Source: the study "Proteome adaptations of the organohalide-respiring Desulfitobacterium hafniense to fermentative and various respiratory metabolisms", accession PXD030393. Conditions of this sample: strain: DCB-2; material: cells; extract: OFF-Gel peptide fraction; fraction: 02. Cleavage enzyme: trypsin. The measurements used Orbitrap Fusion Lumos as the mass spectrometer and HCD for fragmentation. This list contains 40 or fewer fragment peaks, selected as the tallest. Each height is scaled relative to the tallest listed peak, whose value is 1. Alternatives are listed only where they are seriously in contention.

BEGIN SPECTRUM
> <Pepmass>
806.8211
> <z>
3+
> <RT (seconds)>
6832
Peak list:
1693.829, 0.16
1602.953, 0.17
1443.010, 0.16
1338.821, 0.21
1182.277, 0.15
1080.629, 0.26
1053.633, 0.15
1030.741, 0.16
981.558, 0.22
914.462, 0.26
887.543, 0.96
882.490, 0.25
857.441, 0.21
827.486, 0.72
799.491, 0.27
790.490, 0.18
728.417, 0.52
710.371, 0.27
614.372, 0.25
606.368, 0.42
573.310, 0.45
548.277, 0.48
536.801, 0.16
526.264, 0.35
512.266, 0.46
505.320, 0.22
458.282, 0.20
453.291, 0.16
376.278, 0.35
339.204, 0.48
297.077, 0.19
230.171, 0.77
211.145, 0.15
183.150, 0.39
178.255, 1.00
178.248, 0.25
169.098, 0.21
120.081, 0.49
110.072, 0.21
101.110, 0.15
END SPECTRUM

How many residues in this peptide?
Residues: 18.

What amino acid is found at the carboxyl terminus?
The residue is lysine (K).

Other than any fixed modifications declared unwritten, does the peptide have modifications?
Yes. Mods: a TMT 6/10/11-plex tag on the N-terminus, succinylation on K1 and a TMT 6/10/11-plex tag on K18.

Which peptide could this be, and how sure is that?
(tmt)-K(succ)GVNVPGVPIQLPAITEK(tmt)
Assignment confidence: probable, 90%

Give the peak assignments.
376.278 -> y(1) +K(tmt), 505.320 -> y(2) +E, 606.368 -> y(3) +T, 790.490 -> y(5) +AI, 887.543 -> y(6) +P, 1338.821 -> y(10), 458.282 -> b(1) +(tmt)-K(succ), 614.372 -> b(3) +GV, 728.417 -> b(4) +N, 827.486 -> b(5) +V, 981.558 -> b(7) +PG, 1080.629 -> b(8) +V, 799.491 -> a(5), 339.204 -> internal PIQ, 230.171 -> cleaved tag

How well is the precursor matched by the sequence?
The deviation from the calculated m/z of 806.8173 is +4.8 ppm.

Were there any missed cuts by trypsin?
Zero missed sites.